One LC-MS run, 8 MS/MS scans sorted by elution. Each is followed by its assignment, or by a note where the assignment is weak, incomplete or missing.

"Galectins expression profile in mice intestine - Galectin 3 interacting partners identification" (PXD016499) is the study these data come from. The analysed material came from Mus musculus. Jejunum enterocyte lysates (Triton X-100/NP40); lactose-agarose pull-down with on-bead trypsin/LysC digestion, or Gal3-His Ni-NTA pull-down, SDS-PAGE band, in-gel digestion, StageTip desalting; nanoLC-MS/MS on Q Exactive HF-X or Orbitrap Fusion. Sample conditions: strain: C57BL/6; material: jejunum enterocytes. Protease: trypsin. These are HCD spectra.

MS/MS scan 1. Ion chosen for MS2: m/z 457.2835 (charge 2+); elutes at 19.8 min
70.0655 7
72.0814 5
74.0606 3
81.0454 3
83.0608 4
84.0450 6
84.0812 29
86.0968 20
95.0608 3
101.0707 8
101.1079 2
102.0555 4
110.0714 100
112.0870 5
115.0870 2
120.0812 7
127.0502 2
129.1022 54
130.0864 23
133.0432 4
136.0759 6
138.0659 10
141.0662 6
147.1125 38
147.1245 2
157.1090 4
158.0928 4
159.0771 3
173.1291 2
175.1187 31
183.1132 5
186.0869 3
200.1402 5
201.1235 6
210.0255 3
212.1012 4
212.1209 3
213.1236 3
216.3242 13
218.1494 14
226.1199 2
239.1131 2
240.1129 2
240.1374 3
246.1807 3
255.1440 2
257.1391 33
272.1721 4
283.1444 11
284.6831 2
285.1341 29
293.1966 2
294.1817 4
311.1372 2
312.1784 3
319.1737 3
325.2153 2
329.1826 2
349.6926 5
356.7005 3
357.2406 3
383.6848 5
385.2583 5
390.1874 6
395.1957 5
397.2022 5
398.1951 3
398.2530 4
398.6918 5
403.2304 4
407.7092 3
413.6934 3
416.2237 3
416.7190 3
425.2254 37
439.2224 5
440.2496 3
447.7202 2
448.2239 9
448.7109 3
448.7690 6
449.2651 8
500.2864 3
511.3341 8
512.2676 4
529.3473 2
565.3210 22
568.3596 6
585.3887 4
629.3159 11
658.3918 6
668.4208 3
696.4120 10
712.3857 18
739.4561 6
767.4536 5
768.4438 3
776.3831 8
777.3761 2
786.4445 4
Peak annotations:
129.1022: y1-H2O
147.1125: y1
84.0812: Imm-K-NH3
130.0864: y1-NH3
86.0968: Imm-L/I
218.1494: y2
696.4120: b6
511.3341: b4
101.0707: Imm-Q
84.0450: Imm-Q-NH3
739.4561: a7
448.7690: parent-NH3(2+)
568.3596: b5
201.1235: y2-NH3
200.1402: y2-H2O
767.4536: b7
112.0870: Imm-R-NH3
403.2304: y4
398.2530: b3
668.4208: a6
101.1079: Imm-K
329.1826: y3-NH3
284.6831: b5(2+)
Candidate: RQILGQAK (98%)
Formula: C39H72N14O11; Share of listed intensity explained: 32%; Bond coverage: 5 of 7; Order not fixed by the main ion series: R1-I3

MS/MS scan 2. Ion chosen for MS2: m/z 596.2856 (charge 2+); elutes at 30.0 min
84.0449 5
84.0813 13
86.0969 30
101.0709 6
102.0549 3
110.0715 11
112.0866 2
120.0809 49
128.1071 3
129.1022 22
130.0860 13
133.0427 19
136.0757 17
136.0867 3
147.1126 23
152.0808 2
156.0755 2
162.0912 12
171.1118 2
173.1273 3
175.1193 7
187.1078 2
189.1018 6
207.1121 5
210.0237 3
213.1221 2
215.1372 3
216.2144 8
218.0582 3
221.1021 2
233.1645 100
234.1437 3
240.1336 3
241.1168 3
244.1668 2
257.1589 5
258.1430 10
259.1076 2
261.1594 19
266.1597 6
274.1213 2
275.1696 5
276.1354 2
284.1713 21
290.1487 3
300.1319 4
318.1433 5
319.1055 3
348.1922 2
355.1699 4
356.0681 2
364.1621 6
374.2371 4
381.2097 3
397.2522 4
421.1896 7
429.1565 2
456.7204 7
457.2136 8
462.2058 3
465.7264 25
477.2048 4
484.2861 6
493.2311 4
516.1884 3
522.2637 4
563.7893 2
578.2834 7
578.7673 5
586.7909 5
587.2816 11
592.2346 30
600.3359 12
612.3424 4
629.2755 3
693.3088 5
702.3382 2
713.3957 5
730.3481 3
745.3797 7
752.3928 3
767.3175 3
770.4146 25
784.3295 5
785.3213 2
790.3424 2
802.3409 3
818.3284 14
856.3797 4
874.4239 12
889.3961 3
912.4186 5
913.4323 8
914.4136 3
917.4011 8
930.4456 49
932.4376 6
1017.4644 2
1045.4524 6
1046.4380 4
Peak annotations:
592.2346: b4
147.1126: y1
129.1022: y1-H2O
136.0757: Imm-Y
818.3284: b6
130.0860: y1-NH3
84.0813: Imm-K-NH3
600.3359: y5
587.2816: parent-H2O(2+)
258.1430: y2-NH3
917.4011: b7
101.0709: Imm-Q
1045.4524: b8
257.1589: y2-H2O
84.0449: Imm-E-H2O
275.1696: y2
477.2048: b3
374.2371: y3
889.3961: a7
102.0549: Imm-E
1017.4644: a8
112.0866: Imm-R-NH3
Candidate: [Acetyl]-RYDDPEVQK (65%)

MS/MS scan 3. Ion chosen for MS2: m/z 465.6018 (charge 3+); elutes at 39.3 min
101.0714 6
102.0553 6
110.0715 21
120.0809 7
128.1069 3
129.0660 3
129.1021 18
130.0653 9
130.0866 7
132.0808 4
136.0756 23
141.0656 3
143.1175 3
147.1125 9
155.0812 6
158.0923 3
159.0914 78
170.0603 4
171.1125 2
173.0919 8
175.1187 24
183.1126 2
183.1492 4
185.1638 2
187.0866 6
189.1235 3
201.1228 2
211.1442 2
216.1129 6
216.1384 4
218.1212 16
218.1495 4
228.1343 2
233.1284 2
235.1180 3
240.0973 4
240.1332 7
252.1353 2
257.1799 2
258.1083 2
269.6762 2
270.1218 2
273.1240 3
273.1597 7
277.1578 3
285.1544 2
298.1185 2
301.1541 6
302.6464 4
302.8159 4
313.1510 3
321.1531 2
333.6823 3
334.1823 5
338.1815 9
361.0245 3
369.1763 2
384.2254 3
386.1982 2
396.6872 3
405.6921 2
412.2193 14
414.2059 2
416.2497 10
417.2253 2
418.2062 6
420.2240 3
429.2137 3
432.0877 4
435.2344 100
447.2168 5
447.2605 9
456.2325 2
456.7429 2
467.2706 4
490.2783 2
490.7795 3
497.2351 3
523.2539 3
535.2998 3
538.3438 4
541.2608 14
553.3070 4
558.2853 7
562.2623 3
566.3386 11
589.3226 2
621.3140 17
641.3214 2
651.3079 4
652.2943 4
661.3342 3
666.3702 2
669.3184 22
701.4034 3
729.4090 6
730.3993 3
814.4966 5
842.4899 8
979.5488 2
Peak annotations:
136.0756: Imm-Y
110.0715: Imm-H
129.1021: y1-H2O
566.3386: b5
416.2497: y4
147.1125: y1
842.4899: b7
130.0866: y1-NH3
729.4090: b6
814.4966: a7
218.1495: y2
538.3438: a5
553.3070: y5
467.2706: b4
277.1578: y5(2+)
701.4034: a6
535.2998: y5-H2O
490.7795: b8(2+)+i
490.2783: b8(2+)
589.3226: b10(2+)
979.5488: b8
201.1228: y2-NH3
Candidate: [Delta:H(2)C(2)]-IRGNVYIHPTAK (50%)

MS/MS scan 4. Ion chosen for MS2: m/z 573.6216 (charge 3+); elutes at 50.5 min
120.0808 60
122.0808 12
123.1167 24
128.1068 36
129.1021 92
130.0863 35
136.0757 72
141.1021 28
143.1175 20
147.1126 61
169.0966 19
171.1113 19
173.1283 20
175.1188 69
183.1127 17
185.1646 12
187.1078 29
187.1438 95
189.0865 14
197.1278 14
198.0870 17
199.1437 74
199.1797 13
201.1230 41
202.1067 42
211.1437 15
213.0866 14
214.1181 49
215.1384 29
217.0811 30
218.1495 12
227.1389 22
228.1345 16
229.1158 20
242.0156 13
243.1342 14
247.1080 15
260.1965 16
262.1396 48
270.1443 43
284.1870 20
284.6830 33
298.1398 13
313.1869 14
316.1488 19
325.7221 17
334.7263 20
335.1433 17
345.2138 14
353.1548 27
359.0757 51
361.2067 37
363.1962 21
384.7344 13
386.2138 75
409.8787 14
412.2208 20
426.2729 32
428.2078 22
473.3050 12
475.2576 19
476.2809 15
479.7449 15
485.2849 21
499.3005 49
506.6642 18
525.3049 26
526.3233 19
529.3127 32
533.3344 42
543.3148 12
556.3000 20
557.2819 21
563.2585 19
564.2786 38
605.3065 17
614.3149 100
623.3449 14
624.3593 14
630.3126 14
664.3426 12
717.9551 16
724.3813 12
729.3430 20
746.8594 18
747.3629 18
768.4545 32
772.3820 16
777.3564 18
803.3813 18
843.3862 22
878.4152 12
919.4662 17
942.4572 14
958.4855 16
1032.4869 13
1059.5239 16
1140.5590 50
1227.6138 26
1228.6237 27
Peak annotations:
614.3149: y5
386.2138: y3
199.1437: a2
175.1188: y1
1140.5590: y10
499.3005: y4
843.3862: y7
227.1389: b2
729.3430: y6
747.3629: y13(2+)+i
746.8594: y13(2+)
942.4572: y8
630.3126: y11-H2O(2+)
Candidate: [Acetyl]-ALSQHPTVNDDLPNR (90%)
Formula: C72H115N23O26; Share of listed intensity explained: 20%; Bond coverage: 9 of 14; Order not fixed by the main ion series: A1-L2, S3-H5, P6-T7, P13-N14

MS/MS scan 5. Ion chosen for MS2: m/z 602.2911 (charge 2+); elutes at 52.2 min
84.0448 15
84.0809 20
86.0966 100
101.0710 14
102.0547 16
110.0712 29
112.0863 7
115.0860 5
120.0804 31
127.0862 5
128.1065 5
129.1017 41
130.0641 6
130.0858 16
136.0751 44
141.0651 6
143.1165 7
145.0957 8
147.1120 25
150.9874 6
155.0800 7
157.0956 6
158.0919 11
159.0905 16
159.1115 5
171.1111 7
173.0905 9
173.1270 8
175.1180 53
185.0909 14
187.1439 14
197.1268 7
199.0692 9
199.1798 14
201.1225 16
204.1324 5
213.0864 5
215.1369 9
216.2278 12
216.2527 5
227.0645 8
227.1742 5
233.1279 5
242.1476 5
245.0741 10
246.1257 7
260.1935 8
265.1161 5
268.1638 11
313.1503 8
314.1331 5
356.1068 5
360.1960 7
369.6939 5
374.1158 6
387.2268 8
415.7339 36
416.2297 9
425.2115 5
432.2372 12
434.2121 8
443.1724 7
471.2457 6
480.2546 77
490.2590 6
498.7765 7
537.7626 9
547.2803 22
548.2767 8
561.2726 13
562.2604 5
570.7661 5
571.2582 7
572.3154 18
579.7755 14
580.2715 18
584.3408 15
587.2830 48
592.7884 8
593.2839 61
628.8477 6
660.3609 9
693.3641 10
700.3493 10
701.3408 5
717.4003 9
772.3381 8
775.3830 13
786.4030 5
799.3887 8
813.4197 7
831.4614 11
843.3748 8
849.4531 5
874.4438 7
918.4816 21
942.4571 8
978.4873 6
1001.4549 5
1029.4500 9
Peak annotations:
86.0966: Imm-L/I
480.2546: y7(2+)
593.2839: parent-H2O(2+)
175.1180: y1
415.7339: y6(2+)
159.0905: Imm-W
102.0547: a1
84.0448: Imm-E-H2O
561.2726: y4
432.2372: y3
158.0919: y1-NH3
700.3493: y5-NH3
245.0741: b2
537.7626: y8(2+)
1029.4500: b8
772.3381: b6
942.4571: y7-NH3
313.1503: b5-H2O(2+)
843.3748: b7
227.0645: b2-H2O
813.4197: y6-NH3
112.0863: Imm-R-NH3
374.1158: b3
471.2457: y7-H2O(2+)
356.1068: b3-H2O
1001.4549: a8
Candidate: [Acetyl]-SDELREAWR (80%)

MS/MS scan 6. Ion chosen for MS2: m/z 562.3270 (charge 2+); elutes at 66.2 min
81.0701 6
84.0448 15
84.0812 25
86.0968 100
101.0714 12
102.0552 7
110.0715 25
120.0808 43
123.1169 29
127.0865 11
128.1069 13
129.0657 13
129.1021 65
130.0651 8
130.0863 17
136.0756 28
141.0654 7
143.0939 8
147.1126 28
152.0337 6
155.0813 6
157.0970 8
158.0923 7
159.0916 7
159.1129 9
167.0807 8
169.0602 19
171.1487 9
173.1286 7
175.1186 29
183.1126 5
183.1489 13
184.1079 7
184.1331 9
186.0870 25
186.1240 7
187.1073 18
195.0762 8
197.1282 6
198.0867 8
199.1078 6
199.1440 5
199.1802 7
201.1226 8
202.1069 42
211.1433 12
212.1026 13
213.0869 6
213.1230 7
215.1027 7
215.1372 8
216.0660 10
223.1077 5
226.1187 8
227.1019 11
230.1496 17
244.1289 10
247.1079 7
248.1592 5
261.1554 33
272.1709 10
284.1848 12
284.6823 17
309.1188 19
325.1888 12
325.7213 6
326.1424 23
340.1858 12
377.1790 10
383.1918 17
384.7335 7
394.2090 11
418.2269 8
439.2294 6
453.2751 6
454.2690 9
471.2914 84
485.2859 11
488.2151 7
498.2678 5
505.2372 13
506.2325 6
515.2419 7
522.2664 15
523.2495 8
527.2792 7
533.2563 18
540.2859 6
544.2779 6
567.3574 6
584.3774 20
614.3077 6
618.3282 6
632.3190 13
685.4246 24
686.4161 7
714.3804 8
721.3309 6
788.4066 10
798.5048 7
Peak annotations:
86.0968: Imm-L/I
471.2914: y4
129.1021: y1-H2O
261.1554: y2
147.1126: y1
84.0812: Imm-K-NH3
685.4246: y6
326.1424: b3
584.3774: y5
309.1188: b3-NH3
130.0863: y1-NH3
84.0448: Imm-Q-NH3
522.2664: b5-H2O
212.1026: b2
325.1888: PLN internal
101.0714: Imm-Q
127.0865: a1
485.2859: y9(2+)
244.1289: y2-NH3
454.2690: y4-NH3
523.2495: b5-NH3
195.0762: b2-NH3
184.1079: a2
798.5048: y7
439.2294: b4
155.0813: b1
Candidate: [Delta:H(2)C(2)]-QGNLTLPLNK (90%)
Share of listed intensity explained: 42%; Bond coverage: 8 of 9; Order not fixed by the main ion series: P7-L8

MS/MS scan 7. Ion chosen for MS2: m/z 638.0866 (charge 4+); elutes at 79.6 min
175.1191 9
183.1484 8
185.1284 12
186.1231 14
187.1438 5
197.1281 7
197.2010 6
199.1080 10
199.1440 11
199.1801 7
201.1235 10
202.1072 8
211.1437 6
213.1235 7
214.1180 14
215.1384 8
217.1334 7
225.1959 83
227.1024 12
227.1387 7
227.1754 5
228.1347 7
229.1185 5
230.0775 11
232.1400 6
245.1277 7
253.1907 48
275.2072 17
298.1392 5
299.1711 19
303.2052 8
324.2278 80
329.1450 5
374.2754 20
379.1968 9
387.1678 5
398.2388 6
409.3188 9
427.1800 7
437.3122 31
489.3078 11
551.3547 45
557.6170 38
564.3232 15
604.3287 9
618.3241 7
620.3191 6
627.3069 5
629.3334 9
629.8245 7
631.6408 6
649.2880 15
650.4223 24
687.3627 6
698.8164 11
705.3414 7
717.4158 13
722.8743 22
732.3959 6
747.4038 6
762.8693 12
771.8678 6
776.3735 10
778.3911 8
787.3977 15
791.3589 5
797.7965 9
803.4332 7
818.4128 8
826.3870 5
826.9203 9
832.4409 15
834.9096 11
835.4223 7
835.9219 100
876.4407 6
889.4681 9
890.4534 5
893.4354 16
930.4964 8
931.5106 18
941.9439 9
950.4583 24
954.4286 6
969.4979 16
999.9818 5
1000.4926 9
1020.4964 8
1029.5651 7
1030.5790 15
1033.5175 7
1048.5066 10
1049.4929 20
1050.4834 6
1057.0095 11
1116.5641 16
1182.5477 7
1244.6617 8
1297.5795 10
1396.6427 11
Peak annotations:
835.9219: y14(2+)
225.1959: a2
324.2278: b3
253.1907: b2
551.3547: b5
557.6170: y14(3+)
437.3122: b4
950.4583: y16(2+)
650.4223: b6
722.8743: y12(2+)
374.2754: y3
299.1711: AIN internal
275.2072: y2
1116.5641: y9
893.4354: y15(2+)
969.4979: y8
832.4409: y7
787.3977: y13(2+)
214.1180: NV internal
186.1231: NV-CO internal
717.4158: y6
227.1024: PE internal
185.1284: IA internal
489.3078: y4
1057.0095: y18(2+)
230.0775: ND internal
1048.5066: y18-NH3(2+)
199.1080: PE-CO internal
201.1235: DI-CO internal
604.3287: y5
941.9439: y16-NH3(2+)
826.9203: y14-H2O(2+)
409.3188: a4
1244.6617: y10
778.3911: y13-H2O(2+)
228.1347: IN internal
427.1800: PEAE internal
687.3627: y11(2+)
398.2388: AINV internal
999.9818: y17(2+)
329.1450: VND internal
229.1185: DI internal
298.1392: PEA internal
Candidate: [Delta:H(2)C(2)]-IIAINVNDPEAEKFHDIDDVKK (90%)
Share of listed intensity explained: 65%; Bond coverage: 19 of 21; Order not fixed by the main ion series: I1-I2

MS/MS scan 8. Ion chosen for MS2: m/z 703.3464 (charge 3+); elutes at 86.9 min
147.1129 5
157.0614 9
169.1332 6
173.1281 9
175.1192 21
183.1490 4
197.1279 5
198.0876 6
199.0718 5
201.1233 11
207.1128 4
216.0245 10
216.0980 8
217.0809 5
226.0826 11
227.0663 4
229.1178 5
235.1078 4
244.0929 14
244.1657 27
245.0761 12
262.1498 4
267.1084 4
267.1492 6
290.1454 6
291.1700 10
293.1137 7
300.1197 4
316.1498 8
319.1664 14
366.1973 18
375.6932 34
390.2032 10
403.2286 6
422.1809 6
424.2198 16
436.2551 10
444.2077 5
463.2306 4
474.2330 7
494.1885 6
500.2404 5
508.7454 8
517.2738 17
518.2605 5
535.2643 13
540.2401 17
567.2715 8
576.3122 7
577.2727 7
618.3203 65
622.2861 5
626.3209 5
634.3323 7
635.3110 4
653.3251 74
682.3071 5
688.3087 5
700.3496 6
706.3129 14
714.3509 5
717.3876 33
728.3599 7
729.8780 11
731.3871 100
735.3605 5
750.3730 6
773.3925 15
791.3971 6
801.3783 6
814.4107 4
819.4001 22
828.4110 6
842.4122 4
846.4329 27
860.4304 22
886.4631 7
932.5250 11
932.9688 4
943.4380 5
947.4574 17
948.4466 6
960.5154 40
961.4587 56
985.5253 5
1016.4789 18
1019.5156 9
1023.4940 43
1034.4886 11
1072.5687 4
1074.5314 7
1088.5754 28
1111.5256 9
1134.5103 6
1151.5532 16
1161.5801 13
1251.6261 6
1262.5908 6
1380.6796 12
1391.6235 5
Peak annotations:
618.3203: y5
961.4587: y8
717.3876: y6
846.4329: y7
819.4001: b7
175.1192: y1
1016.4789: b9-H2O
947.4574: b8
517.2738: y4
706.3129: b6
244.0929: b2
1161.5801: y10
226.0826: b2-H2O
1034.4886: b9
216.0980: a2
508.7454: b9-H2O(2+)
316.1498: SLD internal
577.2727: b5
474.2330: b8(2+)
576.3122: PVHEI internal
1074.5314: y9
290.1454: y2
1262.5908: b11
828.4110: y7-H2O
403.2286: y3
943.4380: y8-H2O
444.2077: QSLD internal
500.2404: y4-NH3
688.3087: b6-H2O
227.0663: b2-NH3
463.2306: PVHE internal
932.9688: y16(2+)
Candidate: [Acetyl]-SNPVHEIQSLDEVTNLDR (75%)